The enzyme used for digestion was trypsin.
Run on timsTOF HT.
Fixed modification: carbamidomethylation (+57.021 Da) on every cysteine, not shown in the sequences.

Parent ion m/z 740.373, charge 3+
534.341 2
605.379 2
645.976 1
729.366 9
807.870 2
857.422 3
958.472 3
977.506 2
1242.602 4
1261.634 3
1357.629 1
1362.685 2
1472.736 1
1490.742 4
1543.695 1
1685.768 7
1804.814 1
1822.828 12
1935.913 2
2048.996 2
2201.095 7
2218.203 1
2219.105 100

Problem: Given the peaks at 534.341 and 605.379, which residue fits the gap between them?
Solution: The residue mass of alanine (A) is 71.037, which matches the gap of 71.038.

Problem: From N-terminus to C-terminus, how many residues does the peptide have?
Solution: It contains 22 residues.

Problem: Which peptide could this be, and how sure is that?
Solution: {"GLIIHAAADDFHTQPTGNAGGR": 0.99}

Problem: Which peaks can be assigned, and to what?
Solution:
m/z 729.366: y_8
m/z 857.422: y_9
m/z 958.472: y_10
m/z 1242.602: y_12
m/z 1357.629: y_13
m/z 1543.695: y_15
m/z 807.870: y_16 2+
m/z 1685.768: y_17
m/z 1822.828: y_18
m/z 1935.913: y_19
m/z 645.976: y_19 3+
m/z 2048.996: y_20
m/z 534.341: b_5
m/z 605.379: b_6
m/z 977.506: b_10
m/z 1261.634: b_12
m/z 1362.685: b_13
m/z 1490.742: b_14
m/z 1804.814: y_18-H2O
m/z 1472.736: b_14-H2O
m/z 2219.105: prec